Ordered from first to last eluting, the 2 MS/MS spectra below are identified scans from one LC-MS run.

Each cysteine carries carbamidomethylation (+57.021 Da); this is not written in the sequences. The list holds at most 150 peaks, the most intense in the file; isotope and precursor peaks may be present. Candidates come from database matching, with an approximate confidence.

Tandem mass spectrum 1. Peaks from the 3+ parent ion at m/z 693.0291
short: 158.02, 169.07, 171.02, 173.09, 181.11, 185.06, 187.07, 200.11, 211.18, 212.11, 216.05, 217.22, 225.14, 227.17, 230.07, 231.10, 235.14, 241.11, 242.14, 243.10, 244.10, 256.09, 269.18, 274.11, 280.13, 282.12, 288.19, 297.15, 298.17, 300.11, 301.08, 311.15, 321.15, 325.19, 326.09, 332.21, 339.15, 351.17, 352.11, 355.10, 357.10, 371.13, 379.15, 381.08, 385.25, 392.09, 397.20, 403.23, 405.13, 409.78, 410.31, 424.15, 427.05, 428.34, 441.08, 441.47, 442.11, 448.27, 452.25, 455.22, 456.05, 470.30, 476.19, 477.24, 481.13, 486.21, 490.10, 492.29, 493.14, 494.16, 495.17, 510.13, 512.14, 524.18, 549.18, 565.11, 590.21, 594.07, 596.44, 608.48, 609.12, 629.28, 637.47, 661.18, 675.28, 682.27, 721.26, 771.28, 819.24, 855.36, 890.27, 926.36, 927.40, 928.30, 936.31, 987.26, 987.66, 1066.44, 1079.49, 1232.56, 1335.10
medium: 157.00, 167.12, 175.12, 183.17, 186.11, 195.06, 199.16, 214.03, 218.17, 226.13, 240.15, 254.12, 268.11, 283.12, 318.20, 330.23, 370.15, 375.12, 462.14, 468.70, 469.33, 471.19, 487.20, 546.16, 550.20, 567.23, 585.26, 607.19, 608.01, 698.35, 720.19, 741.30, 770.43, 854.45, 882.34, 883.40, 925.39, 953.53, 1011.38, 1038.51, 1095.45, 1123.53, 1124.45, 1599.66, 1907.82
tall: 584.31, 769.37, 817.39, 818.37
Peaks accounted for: 175.12 (y1), 392.09 (y3), 240.15 (y4++), 550.20 (y5), 607.19 (y6), 720.19 (y7), 817.39 (y8), 1011.38 (y10), 256.09 (b2), 370.15 (b3), 186.11 (b3++), 469.33 (b4), 235.14 (b4++), 584.31 (b5), 321.15 (b6++), 698.35 (b7), 769.37 (b8), 882.34 (b9), 953.53 (b10), 1123.53 (b12), 157.00 (y1-H2O), 375.12 (y3-NH3), 462.14 (y4-NH3), 590.21 (y6-NH3), 452.25 (b4-NH3), 567.23 (b5-NH3), 854.45 (y18++ or a9), 585.26 (b5 iso1), 608.01 (y6 iso1), 721.26 (y7 iso1), 770.43 (b8 iso1), 818.37 (y8 iso1), 883.40 (b9 iso1)
Sequence: RVNVN(deam)GGAIALGHPIGASGCR, probability 0.98
Chemical formula: C86H145N31O27S | Error: +0.4 ppm | Share of listed intensity explained: 41% | From protein: Probable acetyl-CoA acetyltransferase (yqeF, Q46939) | Protein positions: 336-356

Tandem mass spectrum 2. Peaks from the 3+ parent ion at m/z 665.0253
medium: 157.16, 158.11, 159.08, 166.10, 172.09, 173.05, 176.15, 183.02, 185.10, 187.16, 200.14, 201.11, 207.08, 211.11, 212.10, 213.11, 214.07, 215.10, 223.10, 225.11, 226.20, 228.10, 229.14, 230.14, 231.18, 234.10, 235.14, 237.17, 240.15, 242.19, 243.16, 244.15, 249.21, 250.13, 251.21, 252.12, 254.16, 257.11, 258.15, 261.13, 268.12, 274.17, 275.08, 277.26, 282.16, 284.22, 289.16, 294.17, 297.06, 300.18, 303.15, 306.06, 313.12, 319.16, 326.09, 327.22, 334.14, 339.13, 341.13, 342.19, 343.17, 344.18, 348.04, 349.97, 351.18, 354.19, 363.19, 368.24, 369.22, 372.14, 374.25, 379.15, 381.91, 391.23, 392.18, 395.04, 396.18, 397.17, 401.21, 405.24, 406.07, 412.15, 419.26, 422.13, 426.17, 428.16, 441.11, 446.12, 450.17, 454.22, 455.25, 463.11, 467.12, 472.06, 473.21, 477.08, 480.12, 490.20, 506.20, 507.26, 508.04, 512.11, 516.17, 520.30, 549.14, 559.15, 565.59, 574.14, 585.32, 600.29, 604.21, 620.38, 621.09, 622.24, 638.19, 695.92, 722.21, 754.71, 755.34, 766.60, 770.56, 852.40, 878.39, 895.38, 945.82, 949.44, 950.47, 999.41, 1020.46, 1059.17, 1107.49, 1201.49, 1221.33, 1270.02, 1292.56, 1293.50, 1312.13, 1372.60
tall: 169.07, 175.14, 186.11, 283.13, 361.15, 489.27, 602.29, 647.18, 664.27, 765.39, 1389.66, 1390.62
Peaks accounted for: 175.14 (y1), 361.15 (y3), 489.27 (y4), 602.29 (y5), 765.39 (y6), 878.39 (y7), 949.44 (y8), 1107.49 (y10), 647.18 (y12++), 1389.66 (y13), 186.11 (b2), 283.13 (b3), 354.19 (b4), 604.21 (b6), 351.18 (b7++), 344.18 (y3-NH3), 585.32 (y5-NH3), 169.07 (b2-NH3), 450.17 (b5-NH3), 158.11 (a2 or y1-NH3), 950.47 (y8 iso1), 1390.62 (y13 iso1)
Sequence: ANPALHPGQSAAIYLKGER, probability 0.99
Chemical formula: C88H141N27O26 | Error: -0.0 ppm | Share of listed intensity explained: 26% | From protein: Phenylalanine--tRNA ligase beta subunit (pheT, Q8XE32) | Protein positions: 640-658

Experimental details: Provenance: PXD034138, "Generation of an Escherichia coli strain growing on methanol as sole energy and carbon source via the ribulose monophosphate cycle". The sample originates from Escherichia coli. The study compares the proteome of an ancestral methanol-dependent Escherichia coli strain (BW25113 ΔfrmA ΔtpiA expressing mdh, hps and phi) grown on methanol plus pyruvate with that of an evolved synthetic methylotroph grown on methanol alone. Five biological replicate cultures per strain were harvested at mid-exponential phase and analysed by label-free proteomics. Sample conditions: material: cells. The protein sample was treated with trypsin for digestion. Data were collected on Orbitrap Fusion Lumos. Fragment masses are of low resolution, good to about 0.5 m/z.